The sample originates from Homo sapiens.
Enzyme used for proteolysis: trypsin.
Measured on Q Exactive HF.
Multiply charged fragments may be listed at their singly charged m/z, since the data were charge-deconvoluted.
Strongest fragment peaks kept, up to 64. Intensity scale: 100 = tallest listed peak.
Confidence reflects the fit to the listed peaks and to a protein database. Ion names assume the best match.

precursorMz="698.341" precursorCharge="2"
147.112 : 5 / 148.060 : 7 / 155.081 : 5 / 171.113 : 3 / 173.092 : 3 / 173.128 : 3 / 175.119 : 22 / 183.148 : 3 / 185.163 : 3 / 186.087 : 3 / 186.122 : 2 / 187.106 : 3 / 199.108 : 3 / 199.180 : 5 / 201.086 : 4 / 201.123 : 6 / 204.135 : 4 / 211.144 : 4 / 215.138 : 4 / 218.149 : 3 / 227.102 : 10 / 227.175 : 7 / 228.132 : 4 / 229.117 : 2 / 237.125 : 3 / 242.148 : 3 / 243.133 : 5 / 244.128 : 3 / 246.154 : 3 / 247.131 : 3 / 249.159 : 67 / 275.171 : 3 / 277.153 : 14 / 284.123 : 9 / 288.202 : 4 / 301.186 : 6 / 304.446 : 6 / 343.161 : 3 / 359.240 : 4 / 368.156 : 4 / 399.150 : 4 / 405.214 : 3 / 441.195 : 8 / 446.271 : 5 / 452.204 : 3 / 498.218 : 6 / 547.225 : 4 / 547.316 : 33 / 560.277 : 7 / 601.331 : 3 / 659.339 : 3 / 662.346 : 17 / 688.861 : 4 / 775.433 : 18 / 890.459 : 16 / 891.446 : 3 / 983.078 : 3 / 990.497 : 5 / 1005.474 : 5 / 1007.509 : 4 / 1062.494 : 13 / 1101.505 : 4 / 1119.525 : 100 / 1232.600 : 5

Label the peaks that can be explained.
- 1119.525: y11
- 249.159: a2
- 547.316: y5
- 175.119: y1
- 775.433: y7
- 662.346: y6
- 890.459: y8
- 277.153: b2
- 1062.494: y10
- 560.277: y11++
- 201.123: internal DL-CO
- 446.271: y4
- 1005.474: y9
- 1232.600: y12
- 288.202: y2
- 359.240: y3
- 228.132: internal LGG
- 1101.505: y11-H2O
- 343.161: internal LGGD
- 171.113: internal LG
- 229.117: internal DL

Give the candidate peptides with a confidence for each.
YLGGDDLDTSAIR (99%)

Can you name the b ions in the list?
b2.

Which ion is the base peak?
m/z 1119.525: y11, the last 11 residues (GGDDLDTSAIR), charge 1+.